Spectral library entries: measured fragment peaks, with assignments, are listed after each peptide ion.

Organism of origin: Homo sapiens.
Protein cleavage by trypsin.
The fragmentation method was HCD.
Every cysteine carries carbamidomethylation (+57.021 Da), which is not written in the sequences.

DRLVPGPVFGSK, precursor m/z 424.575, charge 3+
115.087	5	?
120.081	17	imm(F)
127.086	13	internal PG-CO
129.102	24	y1-H2O
130.086	14	y1-NH3
147.113	21	y1
155.081	21	internal PG
169.134	31	internal VP-CO
197.129	14	internal VP
198.124	2	?
205.098	7	internal FG
216.135	7	y2-H2O
219.149	3	internal VF-CO
226.156	3	?
228.650	8	?
234.145	21	y2
242.201	2	?
247.145	3	internal VF
254.152	6	internal VPG
255.109	22	b2-NH3
255.142	3	?
270.193	2	internal RL
272.135	46	b2
273.155	3	y3-H2O
277.178	2	?
291.167	41	y3
291.206	3	?
292.129	4	internal FGS
305.690	3	?
317.681	21	y6++
323.210	8	?
341.268	5	?
344.200	3	internal PVF
351.203	4	internal VPGP
357.224	18	a3
368.194	6	b3-NH3
369.261	4	internal RLV
384.236	5	?
385.219	57	b3
394.718	11	y8++
401.220	3	internal GPVF
420.226	6	y4-H2O
430.246	2	?
438.235	75	y4
456.293	59	a4
467.265	2	b4-NH3
484.288	100	b4
484.378	4	?
488.256	3	?
496.288	4	?
498.275	4	?
506.258	2	?
519.292	2	y5-H2O
523.339	5	?
537.302	30	y5
547.287	2	?
610.367	21	a6
616.341	2	y6-H2O
634.357	33	y6
638.362	100	b6
691.377	44	y7
788.430	13	y8
789.444	5	?
806.490	3	?
Match probability: 99%